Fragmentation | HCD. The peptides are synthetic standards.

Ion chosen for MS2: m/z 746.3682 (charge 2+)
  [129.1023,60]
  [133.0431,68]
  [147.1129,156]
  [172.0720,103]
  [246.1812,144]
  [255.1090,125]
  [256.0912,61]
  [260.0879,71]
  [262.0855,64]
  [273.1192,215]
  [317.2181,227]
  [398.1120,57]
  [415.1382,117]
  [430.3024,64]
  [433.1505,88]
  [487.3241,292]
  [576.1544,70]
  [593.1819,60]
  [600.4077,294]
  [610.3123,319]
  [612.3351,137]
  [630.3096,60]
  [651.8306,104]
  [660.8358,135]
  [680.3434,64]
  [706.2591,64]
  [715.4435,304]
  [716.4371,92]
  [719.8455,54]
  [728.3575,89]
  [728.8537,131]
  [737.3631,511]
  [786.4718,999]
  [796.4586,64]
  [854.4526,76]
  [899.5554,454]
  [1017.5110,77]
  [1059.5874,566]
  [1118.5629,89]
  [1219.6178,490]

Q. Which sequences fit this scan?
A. NGTC[Carbamidomethyl]C[Carbamidomethyl]IADLGLAVK (very high, 99%)

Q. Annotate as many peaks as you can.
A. 129.1023 -> y1-H2O, 133.0431 -> C(cam) immonium, 147.1129 -> y1, 172.0720 -> b2, 246.1812 -> y2, 255.1090 -> b3-H2O, 256.0912 -> b3-NH3, 262.0855 -> internal-TC[Carbamidomethyl], 273.1192 -> b3, 317.2181 -> y3, 415.1382 -> b4-H2O, 430.3024 -> y4, 433.1505 -> b4, 487.3241 -> y5, 576.1544 -> b5-NH3, 593.1819 -> b5, 600.4077 -> y6, 610.3123 -> y11++, 651.8306 -> y12-H2O++, 660.8358 -> y12++, 680.3434 -> y13-H2O++, 706.2591 -> b6, 737.3631 -> parent-H2O++, 786.4718 -> y8, 899.5554 -> y9, 1059.5874 -> y10, 1219.6178 -> y11

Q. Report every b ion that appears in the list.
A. b2, b3, b4, b5 and b6.

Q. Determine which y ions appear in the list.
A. y1, y2, y3, y4, y5, y6, y8, y9, y10, y11 and y12.

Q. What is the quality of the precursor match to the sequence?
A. Error in ppm: -0.2 (calculated m/z 746.3683).

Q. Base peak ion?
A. Ion: y8. m/z: 786.4718. Corresponds to the last 8 residues (ADLGLAVK), charge 1+.